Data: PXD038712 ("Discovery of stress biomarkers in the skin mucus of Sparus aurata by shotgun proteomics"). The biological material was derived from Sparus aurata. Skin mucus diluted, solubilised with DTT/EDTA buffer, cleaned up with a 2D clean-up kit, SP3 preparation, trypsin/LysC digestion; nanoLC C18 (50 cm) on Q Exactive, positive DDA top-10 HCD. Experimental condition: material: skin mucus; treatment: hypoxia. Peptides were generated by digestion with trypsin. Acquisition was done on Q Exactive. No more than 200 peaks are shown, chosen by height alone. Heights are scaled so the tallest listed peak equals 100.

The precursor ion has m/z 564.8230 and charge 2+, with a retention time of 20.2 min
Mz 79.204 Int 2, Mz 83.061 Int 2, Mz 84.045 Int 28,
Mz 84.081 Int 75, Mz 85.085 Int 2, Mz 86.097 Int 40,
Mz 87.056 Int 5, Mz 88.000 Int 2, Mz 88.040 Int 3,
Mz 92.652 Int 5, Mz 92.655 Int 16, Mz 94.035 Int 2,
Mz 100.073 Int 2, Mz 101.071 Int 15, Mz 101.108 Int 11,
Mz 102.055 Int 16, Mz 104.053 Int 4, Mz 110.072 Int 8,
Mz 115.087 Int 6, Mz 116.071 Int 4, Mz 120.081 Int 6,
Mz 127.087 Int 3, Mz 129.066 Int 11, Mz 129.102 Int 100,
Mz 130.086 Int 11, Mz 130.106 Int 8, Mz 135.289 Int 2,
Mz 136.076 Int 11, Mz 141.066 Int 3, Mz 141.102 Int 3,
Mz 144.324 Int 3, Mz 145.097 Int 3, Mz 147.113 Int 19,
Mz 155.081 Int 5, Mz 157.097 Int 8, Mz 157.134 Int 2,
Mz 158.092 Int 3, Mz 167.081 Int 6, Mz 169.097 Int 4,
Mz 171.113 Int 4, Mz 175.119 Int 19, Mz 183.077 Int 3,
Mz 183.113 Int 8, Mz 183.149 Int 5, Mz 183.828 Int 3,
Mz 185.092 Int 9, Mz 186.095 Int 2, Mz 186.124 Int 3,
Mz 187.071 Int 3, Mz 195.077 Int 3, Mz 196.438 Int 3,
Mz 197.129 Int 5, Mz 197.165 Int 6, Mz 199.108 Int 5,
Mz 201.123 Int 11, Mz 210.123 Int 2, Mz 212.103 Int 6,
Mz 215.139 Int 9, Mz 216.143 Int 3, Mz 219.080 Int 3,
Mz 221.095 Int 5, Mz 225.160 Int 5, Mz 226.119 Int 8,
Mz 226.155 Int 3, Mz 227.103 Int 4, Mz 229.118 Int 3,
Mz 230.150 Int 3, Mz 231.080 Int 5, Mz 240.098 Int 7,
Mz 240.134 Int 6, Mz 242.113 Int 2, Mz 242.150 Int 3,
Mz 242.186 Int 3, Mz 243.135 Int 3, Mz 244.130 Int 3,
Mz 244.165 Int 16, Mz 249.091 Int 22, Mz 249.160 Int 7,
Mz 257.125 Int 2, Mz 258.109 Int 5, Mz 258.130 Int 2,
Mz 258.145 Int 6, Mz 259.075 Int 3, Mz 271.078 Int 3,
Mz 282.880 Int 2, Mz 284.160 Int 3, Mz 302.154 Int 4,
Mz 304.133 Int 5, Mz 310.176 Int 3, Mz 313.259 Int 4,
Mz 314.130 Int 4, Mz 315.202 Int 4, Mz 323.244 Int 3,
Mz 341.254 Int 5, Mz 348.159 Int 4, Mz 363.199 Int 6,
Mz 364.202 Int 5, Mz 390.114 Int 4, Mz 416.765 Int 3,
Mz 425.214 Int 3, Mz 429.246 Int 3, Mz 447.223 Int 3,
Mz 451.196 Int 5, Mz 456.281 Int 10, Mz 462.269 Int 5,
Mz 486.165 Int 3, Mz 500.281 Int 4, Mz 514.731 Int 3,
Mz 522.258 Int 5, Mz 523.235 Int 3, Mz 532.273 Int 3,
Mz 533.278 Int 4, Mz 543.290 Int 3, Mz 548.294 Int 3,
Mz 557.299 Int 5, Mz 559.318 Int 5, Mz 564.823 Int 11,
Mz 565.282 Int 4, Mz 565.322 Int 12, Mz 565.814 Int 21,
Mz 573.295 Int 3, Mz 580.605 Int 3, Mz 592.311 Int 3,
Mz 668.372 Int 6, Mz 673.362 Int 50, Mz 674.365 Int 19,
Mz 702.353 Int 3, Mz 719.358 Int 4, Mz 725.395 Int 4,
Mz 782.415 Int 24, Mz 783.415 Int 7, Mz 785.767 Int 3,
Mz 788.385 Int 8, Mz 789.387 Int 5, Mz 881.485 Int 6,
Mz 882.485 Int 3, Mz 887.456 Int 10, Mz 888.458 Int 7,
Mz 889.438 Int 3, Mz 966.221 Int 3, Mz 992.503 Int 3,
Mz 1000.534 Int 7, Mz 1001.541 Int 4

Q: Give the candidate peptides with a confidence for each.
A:
* KLVDPTTAQR - 0.99

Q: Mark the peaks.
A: 84.045 immonium Q-NH3, 84.081 immonium K-NH3, 85.085 immonium K-NH3 isotope, 86.097 immonium L/I, 88.040 immonium D, 101.071 immonium Q, 101.108 a1+, 158.092 y1-NH3+, 175.119 y1+, 225.160 b2-NH3+, 242.186 b2+, 313.259 a3+, 323.244 b3-H2O+, 341.254 b3+, 456.281 b4+, 564.823 precursor++, 565.322 precursor++ isotope, 673.362 y6+, 674.365 y6+ isotope, 788.385 y7+, 789.387 y7+ isotope, 887.456 y8+, 888.458 y8+ isotope, 1000.534 y9+, 1001.541 y9+ isotope

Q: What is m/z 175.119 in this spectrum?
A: At m/z 175.119 the ion is y1+, which denotes the last residue (R), charge 1+.

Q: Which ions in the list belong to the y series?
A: y1, y6, y7, y8 and y9.